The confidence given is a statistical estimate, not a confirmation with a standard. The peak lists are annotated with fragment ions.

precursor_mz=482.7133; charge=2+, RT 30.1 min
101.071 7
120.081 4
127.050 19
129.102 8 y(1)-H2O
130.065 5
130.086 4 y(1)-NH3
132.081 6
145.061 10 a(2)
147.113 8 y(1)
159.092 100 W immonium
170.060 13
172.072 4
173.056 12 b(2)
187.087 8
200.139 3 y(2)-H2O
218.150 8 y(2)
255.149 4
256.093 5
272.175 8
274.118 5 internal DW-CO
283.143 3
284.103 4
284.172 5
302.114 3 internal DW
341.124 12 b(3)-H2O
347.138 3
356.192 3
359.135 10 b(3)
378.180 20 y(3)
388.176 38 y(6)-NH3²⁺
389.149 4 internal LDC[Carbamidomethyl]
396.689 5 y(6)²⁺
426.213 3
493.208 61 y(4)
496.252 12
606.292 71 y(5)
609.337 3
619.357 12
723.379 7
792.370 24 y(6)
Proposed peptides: {"GDWLDC[Carbamidomethyl]AK": "99%"}
Modifications: carbamidomethylation on C6
Elemental formula: C41H61N11O14S
Explained intensity: 75%
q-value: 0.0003
Precursor neutral mass: 963.412 Da
Residues whose order the peaks leave open: G1-D2

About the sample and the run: The sample was digested using trypsin. For these measurements the instrument was Orbitrap Exploris 480 and fragmentation was done by HCD.